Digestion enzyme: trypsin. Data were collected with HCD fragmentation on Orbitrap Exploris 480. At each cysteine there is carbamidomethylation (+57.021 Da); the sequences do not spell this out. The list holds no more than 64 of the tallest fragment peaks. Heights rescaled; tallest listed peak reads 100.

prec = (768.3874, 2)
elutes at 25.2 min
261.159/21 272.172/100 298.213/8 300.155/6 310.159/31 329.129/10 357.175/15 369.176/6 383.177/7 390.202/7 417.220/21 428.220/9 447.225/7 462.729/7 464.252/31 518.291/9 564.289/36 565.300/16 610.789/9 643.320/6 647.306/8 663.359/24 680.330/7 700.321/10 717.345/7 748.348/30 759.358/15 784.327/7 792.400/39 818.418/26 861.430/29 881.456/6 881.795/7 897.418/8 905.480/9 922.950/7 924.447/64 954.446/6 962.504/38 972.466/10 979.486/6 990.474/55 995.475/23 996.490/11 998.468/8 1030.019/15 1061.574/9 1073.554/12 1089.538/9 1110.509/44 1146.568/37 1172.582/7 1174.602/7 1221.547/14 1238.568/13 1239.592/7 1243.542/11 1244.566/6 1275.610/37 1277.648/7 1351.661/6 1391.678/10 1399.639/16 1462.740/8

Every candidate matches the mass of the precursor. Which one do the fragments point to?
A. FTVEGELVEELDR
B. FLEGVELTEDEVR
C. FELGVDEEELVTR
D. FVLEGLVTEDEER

B = FLEGVELTEDEVR. Count the b and y ions that match: 0 for A, 10 for B, 5 for C and 1 for D.

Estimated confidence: good
Peak annotations: 261.159 [b2]; 300.155 [int(LEG)]; 390.202 [b3]; 447.225 [b4]; 647.306 [y5]; 748.348 [y6]; 861.430 [y7]; 972.466 [y8-H2O]; 990.474 [y8]; 1089.538 [y9]; 1146.568 [y10]; 1244.566 [b11-H2O]; 1275.610 [y11]
Probably mixed in: NMTLSASHASQDVGIEVFGQGR (3+, m/z 768.71): 417.220 [y4]; 564.289 [y5]; 663.359 [y6]; 792.400 [y7]; 905.480 [y8]; 962.504 [y9]; 1061.574 [y10]; 1243.542 [b12]